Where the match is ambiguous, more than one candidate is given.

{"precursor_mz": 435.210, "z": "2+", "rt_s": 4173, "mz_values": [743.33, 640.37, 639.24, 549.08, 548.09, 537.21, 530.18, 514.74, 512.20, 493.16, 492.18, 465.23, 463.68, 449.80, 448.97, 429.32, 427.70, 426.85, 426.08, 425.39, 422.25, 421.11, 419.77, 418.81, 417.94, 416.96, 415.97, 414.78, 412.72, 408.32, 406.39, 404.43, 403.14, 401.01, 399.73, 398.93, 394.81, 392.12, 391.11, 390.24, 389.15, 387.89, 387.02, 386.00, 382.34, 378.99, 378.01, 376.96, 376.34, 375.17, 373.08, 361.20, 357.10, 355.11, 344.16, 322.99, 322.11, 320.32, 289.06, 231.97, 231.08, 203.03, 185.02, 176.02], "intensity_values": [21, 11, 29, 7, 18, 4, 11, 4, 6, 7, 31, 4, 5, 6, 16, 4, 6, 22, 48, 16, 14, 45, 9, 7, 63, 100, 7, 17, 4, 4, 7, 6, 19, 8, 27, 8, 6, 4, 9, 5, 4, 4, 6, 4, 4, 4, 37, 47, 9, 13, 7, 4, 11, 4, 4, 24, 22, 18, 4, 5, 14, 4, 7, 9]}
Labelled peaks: y2 +FR 322.11; y3 +V 421.11; y4 +A 492.18; y5 +F 639.24; y5^2 320.32; b2 +DD 231.08; b4 +FA 448.97; b5 +V 548.09; y3-H2O 403.14; b5-H2O 530.18; a2 203.03; precursor-H2O^2 426.08; y3+i 422.25; b4+i 449.80; y4+i 493.16; b5+i 549.08; y5+i 640.37
Candidate peptides:
1) DDFAVFR [0.85]
Modified residues: none | Molecular formula: C40H56N10O12 | Explained intensity: 35% | Bonds covered: 4 of 6 | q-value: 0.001 | From protein: Succinate dehydrogenase [ubiquinone] iron-sulfur subunit, mitochondrial (PIBRA_LOCUS11096, A0A9P0XHC4) | Location: 221-227 | Residues whose order the peaks leave open: F6-R7

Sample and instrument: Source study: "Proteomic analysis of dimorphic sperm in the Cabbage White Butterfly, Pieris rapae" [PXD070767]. The sample comes from Pieris rapae rapae. Experimental condition: health: wild-caught adult male. The protein sample was treated with trypsin for digestion. Spectra from Orbitrap Fusion Lumos, fragmentation method CID. MS2 resolution: low (0.5 m/z tolerance).